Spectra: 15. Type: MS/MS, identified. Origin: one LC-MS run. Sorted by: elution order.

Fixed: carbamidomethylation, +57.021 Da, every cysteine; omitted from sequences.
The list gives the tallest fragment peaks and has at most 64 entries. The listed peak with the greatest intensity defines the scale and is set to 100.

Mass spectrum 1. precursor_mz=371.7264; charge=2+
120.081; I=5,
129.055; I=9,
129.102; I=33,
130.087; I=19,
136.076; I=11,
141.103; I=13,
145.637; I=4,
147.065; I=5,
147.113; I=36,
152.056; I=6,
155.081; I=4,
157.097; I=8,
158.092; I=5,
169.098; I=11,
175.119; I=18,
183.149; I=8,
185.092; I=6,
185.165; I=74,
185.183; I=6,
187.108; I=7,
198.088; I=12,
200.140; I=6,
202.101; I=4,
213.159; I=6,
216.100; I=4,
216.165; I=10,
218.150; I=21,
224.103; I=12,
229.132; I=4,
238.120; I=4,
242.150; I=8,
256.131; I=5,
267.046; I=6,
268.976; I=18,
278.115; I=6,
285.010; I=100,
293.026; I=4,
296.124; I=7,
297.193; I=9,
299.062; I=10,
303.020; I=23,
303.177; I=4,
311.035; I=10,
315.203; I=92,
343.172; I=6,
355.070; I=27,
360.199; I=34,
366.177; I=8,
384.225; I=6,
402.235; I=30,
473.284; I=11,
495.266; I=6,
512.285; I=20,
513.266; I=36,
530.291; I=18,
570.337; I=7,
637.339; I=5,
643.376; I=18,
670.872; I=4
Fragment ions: 147.11 y1+ | 218.15 y2+ | 315.20 y3+ | 402.24 y4+ | 530.29 y5+ | 643.38 y6+ | 213.16 b2+ | 129.10 y1-H2O+ | 130.09 y1-NH3+ | 200.14 y2-H2O+ | 297.19 y3-H2O+ | 384.23 y4-H2O+ | 512.29 y5-H2O+ | 513.27 y5-NH3+ | 185.17 a2+ | 141.10 PA-CO internal | 157.10 SP-CO internal | 169.10 PA internal | 185.09 SP internal | 198.09 QS-H2O internal | 216.10 QS internal | 238.12 SPA-H2O internal | 242.15 IQ internal | 256.13 SPA internal
Plausible peptides:
1. VIQSPAK, 0.99
Chemical formula: C33H59N9O10
Residues the ladder does not order: none

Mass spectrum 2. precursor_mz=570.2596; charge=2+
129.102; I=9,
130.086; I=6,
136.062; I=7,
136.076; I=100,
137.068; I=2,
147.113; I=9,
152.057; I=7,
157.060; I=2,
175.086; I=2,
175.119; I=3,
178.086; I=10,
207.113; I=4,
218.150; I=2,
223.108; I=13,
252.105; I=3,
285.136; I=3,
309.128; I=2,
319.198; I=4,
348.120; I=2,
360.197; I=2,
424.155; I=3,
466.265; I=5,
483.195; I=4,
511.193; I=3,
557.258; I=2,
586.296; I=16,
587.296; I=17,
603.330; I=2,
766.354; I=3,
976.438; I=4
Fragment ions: 147.11 y1+ | 218.15 y2+ | 319.20 y3+ | 466.27 y4+ | 603.33 y5+ | 976.44 y9+ | 129.10 y1-H2O+ | 130.09 y1-NH3+ | 586.30 y5-NH3+ | 348.12 b3-H2O+ | 223.11 a2+ | 285.14 HF internal | 309.13 GNH internal | 424.16 DGNH internal | 136.08 imm(Y)
Plausible peptides:
1. YSDGNHFTAK, 0.99
Chemical formula: C50H70N14O17
Residues the ladder does not order: S2-N5

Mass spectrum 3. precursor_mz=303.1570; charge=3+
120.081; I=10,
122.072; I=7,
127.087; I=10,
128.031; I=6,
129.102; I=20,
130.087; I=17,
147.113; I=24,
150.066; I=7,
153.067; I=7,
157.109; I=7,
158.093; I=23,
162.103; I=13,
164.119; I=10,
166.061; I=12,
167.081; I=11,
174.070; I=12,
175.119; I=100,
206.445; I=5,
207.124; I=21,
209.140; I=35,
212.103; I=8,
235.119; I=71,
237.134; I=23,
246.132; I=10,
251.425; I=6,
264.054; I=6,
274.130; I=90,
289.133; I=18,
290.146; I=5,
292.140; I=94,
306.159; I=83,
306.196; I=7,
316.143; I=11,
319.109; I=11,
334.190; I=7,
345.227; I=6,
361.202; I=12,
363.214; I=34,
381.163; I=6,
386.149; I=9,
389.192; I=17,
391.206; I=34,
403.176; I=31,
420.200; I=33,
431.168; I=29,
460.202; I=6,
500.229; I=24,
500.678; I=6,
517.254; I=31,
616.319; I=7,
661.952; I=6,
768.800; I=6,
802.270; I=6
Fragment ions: 175.12 y1+ | 306.16 y2+ | 420.20 y3+ | 517.25 y4+ | 616.32 y5+ | 292.14 b3+ | 391.21 b4+ | 157.11 y1-H2O+ | 158.09 y1-NH3+ | 289.13 y2-NH3+ | 403.18 y3-NH3+ | 500.23 y4-NH3+ | 274.13 b3-H2O+ | 127.09 a2+ | 363.21 a4+ | 207.12 PH-CO internal | 209.14 HV-CO internal | 212.10 PN internal | 235.12 PH internal | 237.13 HV internal
Plausible peptides:
1. GPHVPNMR, 0.99
Chemical formula: C38H62N14O10S
Residues the ladder does not order: G1-H3

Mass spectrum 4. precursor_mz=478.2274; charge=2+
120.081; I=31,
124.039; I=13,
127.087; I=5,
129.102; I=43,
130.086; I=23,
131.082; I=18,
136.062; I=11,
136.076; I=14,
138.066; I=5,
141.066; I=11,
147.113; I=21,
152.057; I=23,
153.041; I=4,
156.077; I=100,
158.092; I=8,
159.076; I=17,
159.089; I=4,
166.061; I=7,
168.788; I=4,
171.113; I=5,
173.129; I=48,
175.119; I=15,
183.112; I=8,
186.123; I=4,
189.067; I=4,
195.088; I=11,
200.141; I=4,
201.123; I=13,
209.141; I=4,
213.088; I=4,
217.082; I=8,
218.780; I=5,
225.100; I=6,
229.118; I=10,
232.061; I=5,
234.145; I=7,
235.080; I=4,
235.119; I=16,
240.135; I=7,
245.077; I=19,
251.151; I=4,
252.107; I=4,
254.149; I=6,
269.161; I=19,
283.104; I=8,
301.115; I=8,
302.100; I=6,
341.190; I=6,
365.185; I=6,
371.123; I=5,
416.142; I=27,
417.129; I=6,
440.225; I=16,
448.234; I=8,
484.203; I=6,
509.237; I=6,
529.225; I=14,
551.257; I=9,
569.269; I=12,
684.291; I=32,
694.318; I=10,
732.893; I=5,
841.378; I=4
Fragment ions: 156.08 y1+ | 269.16 y2+ | 440.23 y4+ | 569.27 y5+ | 684.29 y6+ | 159.08 b2+ | 138.07 y1-H2O+ | 251.15 y2-H2O+ | 551.26 y5-H2O+ | 141.07 b2-H2O+ | 254.15 b3-H2O+ | 131.08 a2+ | 283.10 EGN-H2O internal | 301.12 EGN internal | 302.10 DEG internal | 416.14 DEGN internal
Plausible peptides:
1. ASIDEGNIH, 0.99
Chemical formula: C39H62N12O16
Residues the ladder does not order: A1-S2, G6-N7

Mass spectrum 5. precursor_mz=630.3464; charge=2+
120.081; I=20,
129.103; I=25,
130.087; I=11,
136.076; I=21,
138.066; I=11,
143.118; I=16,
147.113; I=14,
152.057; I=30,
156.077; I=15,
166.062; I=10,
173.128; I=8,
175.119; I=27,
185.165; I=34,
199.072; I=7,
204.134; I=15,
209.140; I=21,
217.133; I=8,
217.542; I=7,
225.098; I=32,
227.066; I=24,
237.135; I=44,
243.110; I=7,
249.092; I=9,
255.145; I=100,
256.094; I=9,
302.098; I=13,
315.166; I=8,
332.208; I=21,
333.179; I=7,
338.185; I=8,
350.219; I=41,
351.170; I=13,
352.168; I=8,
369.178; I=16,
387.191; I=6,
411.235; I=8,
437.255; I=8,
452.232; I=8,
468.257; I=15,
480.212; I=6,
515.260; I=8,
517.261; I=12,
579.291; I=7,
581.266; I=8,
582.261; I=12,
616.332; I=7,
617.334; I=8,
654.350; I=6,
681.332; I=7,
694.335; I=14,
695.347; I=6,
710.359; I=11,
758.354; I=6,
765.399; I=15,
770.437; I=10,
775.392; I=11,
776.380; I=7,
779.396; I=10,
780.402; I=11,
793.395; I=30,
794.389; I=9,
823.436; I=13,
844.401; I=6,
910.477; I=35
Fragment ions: 255.15 y2+ | 411.24 y4+ | 468.26 y5+ | 710.36 y7+ | 823.44 y8+ | 910.48 y9+ | 350.22 b3+ | 437.26 b4+ | 237.14 y2-H2O+ | 579.29 y6-NH3+ | 515.26 y10-H2O++ | 332.21 b3-H2O+ | 185.17 a2+ | 243.11 QGG internal | 315.17 SLN internal | 338.19 HSL internal
Plausible peptides:
1. LVHSLNQGGVHV, 0.99
Chemical formula: C55H90N18O16
Residues the ladder does not order: L1-H3, N6-Q7, G9-V10, H11-V12

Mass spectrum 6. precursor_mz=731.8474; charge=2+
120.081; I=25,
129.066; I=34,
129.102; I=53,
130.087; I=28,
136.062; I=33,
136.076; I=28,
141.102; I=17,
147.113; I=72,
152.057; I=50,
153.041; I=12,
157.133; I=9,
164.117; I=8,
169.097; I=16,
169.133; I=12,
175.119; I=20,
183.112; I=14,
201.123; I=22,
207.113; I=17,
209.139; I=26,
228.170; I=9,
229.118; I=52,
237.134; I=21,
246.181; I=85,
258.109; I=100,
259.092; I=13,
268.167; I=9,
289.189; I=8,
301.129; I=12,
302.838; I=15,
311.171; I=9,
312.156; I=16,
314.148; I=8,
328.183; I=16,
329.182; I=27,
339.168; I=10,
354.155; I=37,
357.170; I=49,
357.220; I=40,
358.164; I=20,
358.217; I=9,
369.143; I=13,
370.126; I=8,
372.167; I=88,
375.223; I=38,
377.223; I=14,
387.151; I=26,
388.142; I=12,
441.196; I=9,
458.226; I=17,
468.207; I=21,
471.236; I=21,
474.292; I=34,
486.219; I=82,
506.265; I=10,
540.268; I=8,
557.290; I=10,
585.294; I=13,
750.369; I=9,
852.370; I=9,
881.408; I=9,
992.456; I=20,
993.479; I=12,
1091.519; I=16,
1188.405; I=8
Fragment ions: 147.11 y1+ | 246.18 y2+ | 377.22 y3+ | 506.27 y4+ | 992.46 y8+ | 372.17 b3+ | 471.24 b4+ | 129.10 y1-H2O+ | 130.09 y1-NH3+ | 228.17 y2-H2O+ | 354.16 b3-H2O+ | 207.11 a2+ | 358.16 VEE internal | 136.08 imm(Y)
Plausible peptides:
1. AYHVVEEEEMVK, 0.99
Chemical formula: C64H99N15O22S
Residues the ladder does not order: A1-H3, V5-E8

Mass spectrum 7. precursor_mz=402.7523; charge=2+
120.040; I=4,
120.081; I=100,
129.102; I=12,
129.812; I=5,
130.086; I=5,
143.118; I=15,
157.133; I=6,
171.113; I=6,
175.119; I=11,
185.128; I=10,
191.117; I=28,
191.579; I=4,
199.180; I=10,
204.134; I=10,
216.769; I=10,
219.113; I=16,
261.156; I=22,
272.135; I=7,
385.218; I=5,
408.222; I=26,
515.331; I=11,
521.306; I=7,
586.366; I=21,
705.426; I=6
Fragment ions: 204.13 y2+ | 261.16 y3+ | 408.22 y4+ | 521.31 y5+ | 705.43 y7+ | 171.11 b2+ | 129.10 y1-H2O+ | 130.09 y1-NH3+ | 143.12 a2+ | 157.13 AI-CO internal | 185.13 AI internal | 120.08 imm(F)
Plausible peptides:
1. VAIIFGGK, 0.99
Chemical formula: C39H65N9O9
Residues the ladder does not order: G7-K8

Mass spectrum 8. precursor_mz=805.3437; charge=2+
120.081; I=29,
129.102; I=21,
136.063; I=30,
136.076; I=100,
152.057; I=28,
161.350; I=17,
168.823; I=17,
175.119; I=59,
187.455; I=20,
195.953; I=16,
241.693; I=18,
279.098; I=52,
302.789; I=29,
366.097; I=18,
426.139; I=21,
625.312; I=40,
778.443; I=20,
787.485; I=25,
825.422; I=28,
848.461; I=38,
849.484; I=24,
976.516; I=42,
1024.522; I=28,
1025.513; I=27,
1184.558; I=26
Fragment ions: 175.12 y1+ | 625.31 y5+ | 825.42 y7+ | 1024.52 y10+ | 1184.56 y11+ | 279.10 b2+ | 426.14 b3+ | 136.08 imm(Y)
Plausible peptides:
1. YDM(ox)CGAATVYGVMR, 0.90
Chemical formula: C67H104N18O22S3
Residues the ladder does not order: Y1-D2, G5-A7, T8-V9, Y10-M13

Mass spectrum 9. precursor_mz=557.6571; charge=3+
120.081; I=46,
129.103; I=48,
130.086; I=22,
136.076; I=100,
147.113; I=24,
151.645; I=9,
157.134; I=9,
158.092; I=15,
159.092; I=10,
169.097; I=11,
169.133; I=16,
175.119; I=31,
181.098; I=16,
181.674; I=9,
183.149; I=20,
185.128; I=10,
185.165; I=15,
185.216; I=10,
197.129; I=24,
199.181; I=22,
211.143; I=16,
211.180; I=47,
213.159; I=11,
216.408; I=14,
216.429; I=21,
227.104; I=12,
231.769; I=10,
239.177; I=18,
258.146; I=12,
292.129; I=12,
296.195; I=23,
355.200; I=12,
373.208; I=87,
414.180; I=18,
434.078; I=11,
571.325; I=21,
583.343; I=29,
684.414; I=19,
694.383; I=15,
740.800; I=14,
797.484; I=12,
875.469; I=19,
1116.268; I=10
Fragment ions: 147.11 y1+ | 373.21 y3+ | 583.34 y5+ | 571.33 b5+ | 684.41 b6+ | 797.48 b7+ | 129.10 y1-H2O+ | 130.09 y1-NH3+ | 258.15 y2-H2O+ | 355.20 y3-H2O+ | 694.38 y6-NH3+ | 296.20 PVV internal | 136.08 imm(Y)
Plausible peptides:
1. M(ox)KPVVILYQPLPEK, 0.90
Chemical formula: C79H131N17O20S
Residues the ladder does not order: M1-V5, Y8-Q9, P10-L11, P12-E13

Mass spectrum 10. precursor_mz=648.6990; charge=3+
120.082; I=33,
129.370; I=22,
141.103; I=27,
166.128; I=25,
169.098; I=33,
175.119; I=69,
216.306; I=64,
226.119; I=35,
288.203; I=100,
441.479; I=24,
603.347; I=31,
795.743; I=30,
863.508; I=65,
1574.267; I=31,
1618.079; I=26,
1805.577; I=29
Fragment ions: 175.12 y1+ | 288.20 y2+ | 863.51 y7+ | 603.35 y9++ | 169.10 b2+ | 141.10 a2+ | 226.12 PQ internal
Plausible peptides:
1. APQTLIDWRPIVHELR, 0.90
Chemical formula: C89H142N26O23
Residues the ladder does not order: A1-P2, Q3-D7, W8-R9, P10-E14

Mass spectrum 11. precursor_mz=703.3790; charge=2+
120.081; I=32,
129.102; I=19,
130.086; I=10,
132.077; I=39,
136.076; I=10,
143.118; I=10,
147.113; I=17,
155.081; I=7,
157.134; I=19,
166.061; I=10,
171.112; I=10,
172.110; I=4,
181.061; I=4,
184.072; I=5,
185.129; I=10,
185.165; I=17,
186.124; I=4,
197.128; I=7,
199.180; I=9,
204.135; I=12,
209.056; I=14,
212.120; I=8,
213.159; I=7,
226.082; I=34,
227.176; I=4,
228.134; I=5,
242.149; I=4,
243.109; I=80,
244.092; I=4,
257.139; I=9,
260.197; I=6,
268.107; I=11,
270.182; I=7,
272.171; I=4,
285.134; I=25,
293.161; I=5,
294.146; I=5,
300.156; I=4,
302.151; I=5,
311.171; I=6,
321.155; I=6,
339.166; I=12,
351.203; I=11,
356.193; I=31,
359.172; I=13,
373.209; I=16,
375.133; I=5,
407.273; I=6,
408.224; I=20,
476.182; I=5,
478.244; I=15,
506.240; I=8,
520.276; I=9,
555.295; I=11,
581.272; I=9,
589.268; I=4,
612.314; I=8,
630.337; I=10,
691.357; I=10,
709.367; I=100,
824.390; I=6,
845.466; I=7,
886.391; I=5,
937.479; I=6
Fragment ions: 147.11 y1+ | 204.14 y2+ | 351.20 y3+ | 408.22 y4+ | 555.30 y5+ | 612.31 y6+ | 709.37 y7+ | 824.39 y8+ | 937.48 y9+ | 243.11 b2+ | 356.19 b3+ | 129.10 y1-H2O+ | 130.09 y1-NH3+ | 186.12 y2-H2O+ | 226.08 b2-NH3+ | 339.17 b3-NH3+ | 155.08 PG internal | 199.18 II-CO internal | 227.18 II internal | 242.15 QI internal | 302.15 PGF internal | 359.17 PGFG internal | 506.24 PGFGF internal | 120.08 imm(F)
Plausible peptides:
1. NQIILDPGFGFGK, 0.99
Chemical formula: C66H100N16O18
Residues the ladder does not order: N1-Q2

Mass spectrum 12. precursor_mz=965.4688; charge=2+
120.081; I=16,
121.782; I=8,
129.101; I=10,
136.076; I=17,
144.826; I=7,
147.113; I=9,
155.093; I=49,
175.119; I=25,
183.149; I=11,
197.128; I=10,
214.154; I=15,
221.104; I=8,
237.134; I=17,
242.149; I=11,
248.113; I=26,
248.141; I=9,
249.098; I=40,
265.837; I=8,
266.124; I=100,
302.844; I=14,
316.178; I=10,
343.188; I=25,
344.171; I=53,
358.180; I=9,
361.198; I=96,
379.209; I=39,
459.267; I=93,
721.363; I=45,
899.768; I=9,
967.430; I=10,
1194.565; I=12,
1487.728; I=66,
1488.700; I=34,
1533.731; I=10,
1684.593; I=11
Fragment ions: 175.12 y1+ | 459.27 y4+ | 721.36 y6+ | 967.43 y8+ | 1194.57 y10+ | 266.12 b2+ | 379.21 b3+ | 1487.73 y13-CH4SO+ | 1533.73 y13-H2O+ | 248.11 b2-H2O+ | 249.10 b2-NH3+ | 361.20 b3-H2O+ | 214.15 QL-CO internal | 242.15 QL internal | 358.18 LPM(ox) internal | 120.08 imm(F)
Plausible peptides:
1. HQLPM(ox)INIMDFDGNIR, 0.90
Chemical formula: C83H132N24O25S2
Residues the ladder does not order: H1-Q2, P4-I6, N7-I8, M9-D10, F11-D12, G13-I15

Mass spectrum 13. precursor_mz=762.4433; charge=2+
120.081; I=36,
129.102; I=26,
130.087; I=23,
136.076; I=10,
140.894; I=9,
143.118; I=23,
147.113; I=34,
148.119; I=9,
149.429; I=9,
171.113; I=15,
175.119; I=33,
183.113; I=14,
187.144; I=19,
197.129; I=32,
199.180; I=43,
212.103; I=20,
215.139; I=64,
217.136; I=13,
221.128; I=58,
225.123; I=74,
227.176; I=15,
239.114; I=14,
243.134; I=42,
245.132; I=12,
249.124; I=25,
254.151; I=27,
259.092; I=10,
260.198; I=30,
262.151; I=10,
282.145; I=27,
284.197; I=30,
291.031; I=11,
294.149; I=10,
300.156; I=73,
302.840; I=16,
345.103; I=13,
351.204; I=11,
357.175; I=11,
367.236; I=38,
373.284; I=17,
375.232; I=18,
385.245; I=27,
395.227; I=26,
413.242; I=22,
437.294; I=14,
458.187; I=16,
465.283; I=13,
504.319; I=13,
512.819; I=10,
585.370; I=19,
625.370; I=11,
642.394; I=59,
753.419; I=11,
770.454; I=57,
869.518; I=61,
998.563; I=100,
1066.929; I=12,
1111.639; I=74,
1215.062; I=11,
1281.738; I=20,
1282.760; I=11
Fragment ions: 175.12 y1+ | 262.15 y2+ | 375.23 y3+ | 585.37 y5+ | 642.39 y6+ | 770.45 y7+ | 869.52 y8+ | 998.56 y9+ | 1111.64 y10+ | 1281.74 y12+ | 243.13 b2+ | 300.16 b3+ | 413.24 b4+ | 625.37 y6-NH3+ | 753.42 y7-NH3+ | 225.12 b2-H2O+ | 282.15 b3-H2O+ | 395.23 b4-H2O+ | 215.14 a2+ | 385.25 a4+ | 143.12 LG-CO internal | 171.11 LG internal | 199.18 LI-CO internal | 227.18 LI internal | 284.20 LGL internal | 357.18 EVQ internal
Plausible peptides:
1. ELGLIEVQGPILSR, 0.99
Chemical formula: C68H118N18O21
Residues the ladder does not order: E1-L2, P10-I11

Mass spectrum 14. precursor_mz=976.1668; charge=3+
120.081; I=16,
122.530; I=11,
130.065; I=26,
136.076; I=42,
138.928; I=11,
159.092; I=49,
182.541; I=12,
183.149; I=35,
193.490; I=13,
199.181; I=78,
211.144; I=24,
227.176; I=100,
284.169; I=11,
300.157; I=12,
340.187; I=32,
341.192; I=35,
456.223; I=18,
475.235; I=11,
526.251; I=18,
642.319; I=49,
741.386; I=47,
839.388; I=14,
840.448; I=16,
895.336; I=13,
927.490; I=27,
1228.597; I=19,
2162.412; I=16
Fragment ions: 284.17 y2+ | 341.19 y3+ | 456.22 y4+ | 642.32 y6+ | 741.39 y7+ | 840.45 y8+ | 927.49 y9+ | 1228.60 y11+ | 227.18 b2+ | 199.18 a2+ | 183.15 LP-CO internal | 211.14 LP internal | 300.16 LEG internal | 340.19 PLE internal | 526.25 PLEGE internal | 136.08 imm(Y) | 159.09 imm(W)
Plausible peptides:
1. LLLPLEGELAEGNYSVDWSVVSVDGHK, 0.90
Chemical formula: C132H204N32O43
Residues the ladder does not order: L3-V16, D17-W18, S22-V23, H26-K27

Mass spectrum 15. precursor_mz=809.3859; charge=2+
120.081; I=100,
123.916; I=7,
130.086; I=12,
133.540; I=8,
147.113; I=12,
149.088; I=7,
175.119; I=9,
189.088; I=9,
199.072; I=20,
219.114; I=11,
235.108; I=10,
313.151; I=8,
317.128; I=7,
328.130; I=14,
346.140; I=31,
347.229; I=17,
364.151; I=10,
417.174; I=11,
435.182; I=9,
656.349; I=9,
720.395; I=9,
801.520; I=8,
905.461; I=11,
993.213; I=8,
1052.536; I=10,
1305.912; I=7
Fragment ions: 147.11 y1+ | 347.23 y3+ | 720.40 y6+ | 905.46 y8+ | 1052.54 y9+ | 364.15 b3+ | 435.18 b4+ | 130.09 y1-NH3+ | 199.07 b2-H2O+ | 346.14 b3-H2O+ | 417.17 b4-H2O+ | 189.09 a2+ | 219.11 FA internal | 235.11 SF internal | 317.13 ANM internal | 120.08 imm(F)
Plausible peptides:
1. ESFAMFANMLESLK, 0.99
Chemical formula: C72H112N16O22S2
Residues the ladder does not order: E1-F3, A7-N8, M9-E11, S12-L13

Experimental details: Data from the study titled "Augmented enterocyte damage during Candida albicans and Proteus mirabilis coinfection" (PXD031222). Species listed for the study: Candida albicans and Proteus mirabilis HI4320. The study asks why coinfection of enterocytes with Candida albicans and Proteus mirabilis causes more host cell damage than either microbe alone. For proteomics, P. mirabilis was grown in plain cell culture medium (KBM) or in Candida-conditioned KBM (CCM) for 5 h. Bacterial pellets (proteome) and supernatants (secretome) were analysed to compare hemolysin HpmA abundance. The protease here was trypsin. Data acquired on Q Exactive HF.